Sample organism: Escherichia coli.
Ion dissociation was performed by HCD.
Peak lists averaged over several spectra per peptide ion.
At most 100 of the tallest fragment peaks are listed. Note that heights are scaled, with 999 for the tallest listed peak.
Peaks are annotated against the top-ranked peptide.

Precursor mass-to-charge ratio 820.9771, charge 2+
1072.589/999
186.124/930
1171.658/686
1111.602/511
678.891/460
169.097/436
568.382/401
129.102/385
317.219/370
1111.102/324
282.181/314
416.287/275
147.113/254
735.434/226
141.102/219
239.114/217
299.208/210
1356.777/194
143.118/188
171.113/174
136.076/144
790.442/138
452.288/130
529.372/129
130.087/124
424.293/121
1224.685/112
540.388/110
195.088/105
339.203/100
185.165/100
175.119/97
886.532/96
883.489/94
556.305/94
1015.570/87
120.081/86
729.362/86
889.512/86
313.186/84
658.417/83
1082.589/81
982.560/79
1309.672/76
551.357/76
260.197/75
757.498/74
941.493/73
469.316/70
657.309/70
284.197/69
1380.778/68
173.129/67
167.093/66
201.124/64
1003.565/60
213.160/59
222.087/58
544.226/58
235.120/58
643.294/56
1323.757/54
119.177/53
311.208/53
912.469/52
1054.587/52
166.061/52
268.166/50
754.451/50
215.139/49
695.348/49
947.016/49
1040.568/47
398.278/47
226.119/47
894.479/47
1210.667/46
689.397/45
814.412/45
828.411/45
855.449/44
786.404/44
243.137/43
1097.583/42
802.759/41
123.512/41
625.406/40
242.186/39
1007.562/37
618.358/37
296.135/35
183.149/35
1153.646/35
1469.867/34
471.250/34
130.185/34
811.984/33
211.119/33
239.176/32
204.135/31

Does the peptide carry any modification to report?
The answer is yes: carboxymethylation on K4.

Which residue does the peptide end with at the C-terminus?
Residue: lysine (K).

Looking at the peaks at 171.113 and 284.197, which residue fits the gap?
The residue mass of leucine or isoleucine (L/I) is 113.084, which matches the gap of 113.084.

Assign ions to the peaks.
[(147.113, "y1"), (260.197, "y2"), (317.219, "y3"), (416.287, "y4"), (529.372, "y5"), (658.417, "y6"), (886.532, "y8"), (1015.570, "y9"), (1072.589, "y10"), (1171.658, "y11"), (171.113, "b2"), (284.197, "b3"), (129.102, "y1-H2O"), (130.087, "y1-NH3"), (242.186, "y2-H2O"), (299.208, "y3-H2O"), (398.278, "y4-H2O"), (1054.587, "y10-H2O"), (1153.646, "y11-H2O"), (452.288, "b4-H2O"), (551.357, "b5-H2O"), (143.118, "a2"), (471.250, "int. EVEI")]

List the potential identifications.
- GIIK[Carboxymethyl]VGEEVEIVGIK 99%

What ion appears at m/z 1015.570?
m/z 1015.570 = y9; the last 9 residues (EEVEIVGIK), charge 1+.

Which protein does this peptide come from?
Elongation factor Tu 2 (tufB, P0CE48), residues 235 to 249 (not unique: other genes encoding it, 1).

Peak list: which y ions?
y1, y2, y3, y4, y5, y6, y8, y9, y10 and y11.